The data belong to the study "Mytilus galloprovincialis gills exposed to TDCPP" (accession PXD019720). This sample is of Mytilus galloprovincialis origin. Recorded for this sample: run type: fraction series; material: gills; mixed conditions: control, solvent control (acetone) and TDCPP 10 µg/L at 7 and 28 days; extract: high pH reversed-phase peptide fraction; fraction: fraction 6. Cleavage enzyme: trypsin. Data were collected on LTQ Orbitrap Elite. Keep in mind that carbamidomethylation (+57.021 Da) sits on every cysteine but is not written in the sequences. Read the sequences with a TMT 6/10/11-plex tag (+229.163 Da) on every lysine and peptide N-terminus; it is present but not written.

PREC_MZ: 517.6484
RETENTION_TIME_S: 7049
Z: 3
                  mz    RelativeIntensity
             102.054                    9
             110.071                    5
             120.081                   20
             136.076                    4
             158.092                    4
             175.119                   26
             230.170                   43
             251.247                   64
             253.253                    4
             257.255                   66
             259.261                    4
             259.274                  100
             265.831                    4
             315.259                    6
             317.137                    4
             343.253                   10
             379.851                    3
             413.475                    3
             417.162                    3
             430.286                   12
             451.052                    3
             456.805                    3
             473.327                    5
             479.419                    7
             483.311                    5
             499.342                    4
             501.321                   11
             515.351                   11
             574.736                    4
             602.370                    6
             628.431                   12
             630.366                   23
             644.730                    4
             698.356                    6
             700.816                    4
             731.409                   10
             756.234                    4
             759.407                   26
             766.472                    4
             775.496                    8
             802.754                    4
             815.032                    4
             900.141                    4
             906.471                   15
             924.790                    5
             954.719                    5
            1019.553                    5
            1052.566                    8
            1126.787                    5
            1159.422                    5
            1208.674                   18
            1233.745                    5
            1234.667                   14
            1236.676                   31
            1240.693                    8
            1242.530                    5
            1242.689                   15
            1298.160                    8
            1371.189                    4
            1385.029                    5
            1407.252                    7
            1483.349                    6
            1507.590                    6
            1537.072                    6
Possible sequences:
#1 LSAEEFLKR | confident, 99%
Share of listed intensity explained: 38%; Backbone bonds with an ion: 8 of 8; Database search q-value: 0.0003; Protein match: Actin-related protein 2/3 complex subunit 4 (MGAL_10B047496, A0A8B6DGJ7); Location: 164-172; Organism: Mytilus galloprovincialis; Neutral mass: 1549.923 Da; Residues the ladder does not order: none
Fragment annotation:
230.170: whole tag
759.407: b(5)
175.119: y(1)
630.366: b(4)
120.081: imm. F
1208.674: y(8)
906.471: b(6)
628.431: y(3)-NH3
430.286: b(2)
501.321: b(3)
515.351: y(2)-NH3
731.409: a(5)
343.253: b(1)
102.054: imm. E
775.496: y(4)-NH3
602.370: a(4)
315.259: a(1)
1019.553: b(7)
483.311: b(3)-H2O
473.327: a(3)
158.092: y(1)-NH3
417.162: internal SAEE